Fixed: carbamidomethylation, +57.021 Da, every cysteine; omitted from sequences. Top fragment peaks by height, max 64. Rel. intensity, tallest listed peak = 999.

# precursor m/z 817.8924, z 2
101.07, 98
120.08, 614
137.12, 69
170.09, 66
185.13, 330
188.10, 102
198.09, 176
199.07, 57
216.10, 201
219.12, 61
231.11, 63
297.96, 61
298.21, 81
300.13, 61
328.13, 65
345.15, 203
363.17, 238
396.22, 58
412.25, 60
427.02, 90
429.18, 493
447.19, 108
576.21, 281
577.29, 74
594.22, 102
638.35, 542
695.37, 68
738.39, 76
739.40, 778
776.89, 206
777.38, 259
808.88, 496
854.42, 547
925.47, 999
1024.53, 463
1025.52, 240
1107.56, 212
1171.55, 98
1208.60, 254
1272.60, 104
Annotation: 185.13 is y1, 298.21 is y2, 412.25 is y3, 638.35 is y5, 739.40 is y6, 854.42 is y7, 925.47 is y8, 1024.53 is y9, 1171.55 is y10, 1272.60 is y11, 216.10 is b2, 363.17 is b3, 577.29 is y10-H2O^2+, 198.09 is b2-H2O, 199.07 is b2-NH3, 345.15 is b3-H2O, 447.19 is b4-NH3, 594.22 is b5-NH3, 101.07 is a1, 188.10 is a2, 808.88 is parent-H2O^2+, 120.08 is imm(F)
Assignment: QSFTM(+15.99)VADTPENLR(+10.01), probability 99%
Elemental formula: C62[13C]6H109N15[15N]4O25S | Monoisotopic mass: 1633.7645 Da | Bond coverage: 11 of 13 | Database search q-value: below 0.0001 | Protein match: LIM and SH3 domain protein 1 (LASP1, Q14847) | Neutral mass: 1633.770 Da

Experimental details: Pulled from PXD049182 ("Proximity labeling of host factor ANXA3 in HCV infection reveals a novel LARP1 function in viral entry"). The study looks for host proteins near annexin A3 (ANXA3) in hepatitis C virus-infected hepatoma cells, using BioID2 proximity labeling with SILAC quantification. ANXA3-BioID2 or BioID2-only cells, HCV-infected or uninfected, were biotin-labeled. Proteins were digested with trypsin. Instrument: Q Exactive; fragmentation: HCD.